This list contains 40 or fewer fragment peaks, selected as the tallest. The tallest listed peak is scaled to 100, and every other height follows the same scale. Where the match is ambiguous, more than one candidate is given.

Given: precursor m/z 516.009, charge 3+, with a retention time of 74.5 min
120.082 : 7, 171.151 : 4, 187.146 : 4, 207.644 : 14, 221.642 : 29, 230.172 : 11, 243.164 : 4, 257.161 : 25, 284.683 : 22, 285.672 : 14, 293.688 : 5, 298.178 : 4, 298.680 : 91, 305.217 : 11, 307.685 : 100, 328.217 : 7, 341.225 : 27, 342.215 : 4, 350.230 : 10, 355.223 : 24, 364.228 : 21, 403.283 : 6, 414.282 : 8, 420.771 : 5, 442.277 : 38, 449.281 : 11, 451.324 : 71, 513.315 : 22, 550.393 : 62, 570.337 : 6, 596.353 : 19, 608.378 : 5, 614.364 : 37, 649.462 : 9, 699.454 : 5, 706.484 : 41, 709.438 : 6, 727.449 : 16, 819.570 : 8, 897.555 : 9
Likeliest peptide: [TMTpro]-HATLLGVVK[TMTpro], probability 0.99
Monoisotopic mass: 1544.9899 Da
Explained intensity: 81%
Ions assigned: 451.32 -> y1+, 550.39 -> y2+, 649.46 -> y3+, 706.48 -> y4+, 819.57 -> y5+, 442.28 -> b1+, 221.64 -> b1++, 513.32 -> b2+, 257.16 -> b2++, 614.36 -> b3+, 307.69 -> b3++, 727.45 -> b4+, 364.23 -> b4++, 420.77 -> b5++, 897.56 -> b6+, 449.28 -> b6++, 596.35 -> b3-H2O+, 298.68 -> b3-H2O++, 709.44 -> b4-H2O+, 355.22 -> b4-H2O++, 414.28 -> a1+, 699.45 -> a4+, 305.22 -> whole tag

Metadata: Material from Mus musculus was analysed. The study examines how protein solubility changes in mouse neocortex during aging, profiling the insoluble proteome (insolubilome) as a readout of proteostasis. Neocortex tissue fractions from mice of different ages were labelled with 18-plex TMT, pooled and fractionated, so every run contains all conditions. Experimental condition: run type: fraction series; material: neocortex; fraction: basic pH fraction 30. For digestion, trypsin was used. Setup: Orbitrap Exploris 480, HCD.